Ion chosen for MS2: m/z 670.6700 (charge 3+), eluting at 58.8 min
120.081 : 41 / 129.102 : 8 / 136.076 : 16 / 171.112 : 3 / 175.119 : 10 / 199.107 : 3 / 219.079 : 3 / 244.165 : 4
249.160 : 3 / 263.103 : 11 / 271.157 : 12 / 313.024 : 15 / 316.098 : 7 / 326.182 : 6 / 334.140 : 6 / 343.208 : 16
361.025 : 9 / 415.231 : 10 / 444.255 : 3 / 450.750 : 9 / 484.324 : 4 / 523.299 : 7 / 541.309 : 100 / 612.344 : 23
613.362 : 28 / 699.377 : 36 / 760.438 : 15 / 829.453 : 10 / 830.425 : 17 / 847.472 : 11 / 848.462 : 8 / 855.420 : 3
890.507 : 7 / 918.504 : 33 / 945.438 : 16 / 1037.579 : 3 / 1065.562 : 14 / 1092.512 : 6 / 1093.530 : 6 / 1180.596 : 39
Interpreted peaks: 175.12 [y1 +R]; 343.21 [y3 +PA]; 444.26 [y4 +T]; 541.31 [y5 +P]; 271.16 [y5²⁺]; 612.34 [y6 +A]; 699.38 [y7 +S]; 830.43 [y8 +M]; 945.44 [y9 +D]; 1092.51 [y10 +F]; 484.32 [b4]; 613.36 [b5 +E]; 760.44 [b6 +F]; 847.47 [b7 +S]; 918.50 [b8 +A]; 1065.56 [b9 +F]; 1180.60 [b10 +D]; 326.18 [y3-NH3]; 523.30 [y5-H2O]; 829.45 [b7-H2O]; 415.23 [b7-H2O²⁺]; 450.75 [b8-H2O²⁺]; 890.51 [a8]; 1037.58 [a9]; 171.11 [internal PT-CO]; 199.11 [internal PT]; 219.08 [internal MS]; 263.10 [internal FD]; 334.14 [internal AFD]; 120.08 [F immonium]
Sequence: RLTLEFSAFDMSAPTPAR (90%)
Modifications: none | Error: -7.9 ppm | Share of listed intensity explained: 86% | Bonds covered: 13 of 17 | Source protein: Ubiquitin-like modifier-activating enzyme ATG7 (ATG7, O95352) | Organism: Homo sapiens | Measured neutral mass: 2008.988 Da

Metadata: Sample origin: Homo sapiens. Precursors were fragmented using HCD.